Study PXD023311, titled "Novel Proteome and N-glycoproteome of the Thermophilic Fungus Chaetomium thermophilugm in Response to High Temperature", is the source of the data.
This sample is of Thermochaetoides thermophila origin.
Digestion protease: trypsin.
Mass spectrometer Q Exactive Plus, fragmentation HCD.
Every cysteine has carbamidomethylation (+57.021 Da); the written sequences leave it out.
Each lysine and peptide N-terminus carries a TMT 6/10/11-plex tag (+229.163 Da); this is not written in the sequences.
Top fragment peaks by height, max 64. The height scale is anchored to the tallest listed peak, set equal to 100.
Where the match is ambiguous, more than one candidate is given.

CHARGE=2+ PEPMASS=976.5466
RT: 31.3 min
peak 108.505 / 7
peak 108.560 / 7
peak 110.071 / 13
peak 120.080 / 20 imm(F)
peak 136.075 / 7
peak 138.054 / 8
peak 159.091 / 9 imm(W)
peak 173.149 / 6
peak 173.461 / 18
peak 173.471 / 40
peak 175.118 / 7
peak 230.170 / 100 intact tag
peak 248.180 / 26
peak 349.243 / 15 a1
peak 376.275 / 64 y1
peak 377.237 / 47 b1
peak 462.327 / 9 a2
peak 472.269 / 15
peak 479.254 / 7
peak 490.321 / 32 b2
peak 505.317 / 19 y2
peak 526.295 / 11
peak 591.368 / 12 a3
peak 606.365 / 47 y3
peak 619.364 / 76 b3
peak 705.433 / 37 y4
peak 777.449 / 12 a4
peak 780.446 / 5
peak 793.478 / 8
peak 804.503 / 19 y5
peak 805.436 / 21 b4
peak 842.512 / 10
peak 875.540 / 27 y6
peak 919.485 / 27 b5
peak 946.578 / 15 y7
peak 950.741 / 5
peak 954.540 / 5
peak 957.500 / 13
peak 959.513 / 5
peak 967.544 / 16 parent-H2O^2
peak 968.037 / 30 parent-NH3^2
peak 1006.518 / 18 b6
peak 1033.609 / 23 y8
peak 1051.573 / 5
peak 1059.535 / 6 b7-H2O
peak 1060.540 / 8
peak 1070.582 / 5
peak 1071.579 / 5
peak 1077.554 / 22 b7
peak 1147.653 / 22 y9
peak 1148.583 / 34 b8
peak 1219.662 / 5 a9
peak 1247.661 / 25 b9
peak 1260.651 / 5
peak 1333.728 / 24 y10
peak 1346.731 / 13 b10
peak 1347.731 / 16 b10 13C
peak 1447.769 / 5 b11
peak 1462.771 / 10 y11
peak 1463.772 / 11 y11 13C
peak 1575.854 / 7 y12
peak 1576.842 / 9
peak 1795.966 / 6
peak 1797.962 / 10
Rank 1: FLEWNSAAVVTEK 0.99
Molecular formula: C85[13C]8H144N18[15N]2O25
Theoretical neutral mass: 1951.0821 Da
Bond coverage: 12 of 12
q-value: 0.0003